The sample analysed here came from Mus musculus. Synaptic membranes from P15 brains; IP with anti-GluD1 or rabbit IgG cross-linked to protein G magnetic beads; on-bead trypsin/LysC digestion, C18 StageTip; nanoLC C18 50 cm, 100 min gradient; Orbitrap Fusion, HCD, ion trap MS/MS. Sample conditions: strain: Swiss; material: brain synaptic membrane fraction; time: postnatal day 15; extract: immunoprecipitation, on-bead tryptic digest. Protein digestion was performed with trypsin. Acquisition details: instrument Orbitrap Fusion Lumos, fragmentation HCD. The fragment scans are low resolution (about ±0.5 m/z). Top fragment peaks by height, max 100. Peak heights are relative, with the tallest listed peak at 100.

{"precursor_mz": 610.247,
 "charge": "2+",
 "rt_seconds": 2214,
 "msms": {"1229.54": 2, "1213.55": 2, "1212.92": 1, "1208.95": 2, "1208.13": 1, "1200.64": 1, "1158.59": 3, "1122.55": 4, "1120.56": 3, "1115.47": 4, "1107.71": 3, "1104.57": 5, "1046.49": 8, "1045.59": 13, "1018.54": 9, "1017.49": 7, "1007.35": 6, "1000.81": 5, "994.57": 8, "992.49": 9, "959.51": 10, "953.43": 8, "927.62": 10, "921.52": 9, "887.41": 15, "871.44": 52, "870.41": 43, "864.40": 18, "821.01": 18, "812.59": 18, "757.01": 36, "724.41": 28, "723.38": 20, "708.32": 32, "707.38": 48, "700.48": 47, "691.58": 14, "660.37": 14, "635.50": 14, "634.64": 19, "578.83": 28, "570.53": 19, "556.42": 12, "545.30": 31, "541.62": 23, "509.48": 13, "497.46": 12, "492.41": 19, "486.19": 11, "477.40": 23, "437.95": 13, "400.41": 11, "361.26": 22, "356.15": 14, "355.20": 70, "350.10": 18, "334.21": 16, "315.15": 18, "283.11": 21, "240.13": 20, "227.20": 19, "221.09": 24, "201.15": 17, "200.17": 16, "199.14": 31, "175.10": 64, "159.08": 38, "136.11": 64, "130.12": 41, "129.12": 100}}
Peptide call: DSM[Oxidation]YSQMWR (99%)
Modified residues: oxidation on M3
Elemental formula: C51H74N14O17S2
Calculated monoisotopic mass: 1218.4798 Da
Explained intensity: 24%
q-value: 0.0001
Protein match: Glutamate receptor ionotropic, delta-2 (Grid2, Q61625)
Residues: 702-710
Organism: Mus musculus
Measured neutral mass: 1218.479 Da
Fragment assignments: y2 +WR = 361.26 | y3 +M = 492.41 | y5 +SQ = 707.38 | y6 +Y = 870.41 | y7 +M[Oxidation] = 1017.49 | y7^2+ = 509.48 | y8 +S = 1104.57 | b3 +DSM[Oxidation] = 350.10 | a2 or y1 = 175.10 | imm. Y = 136.11 | imm. W = 159.08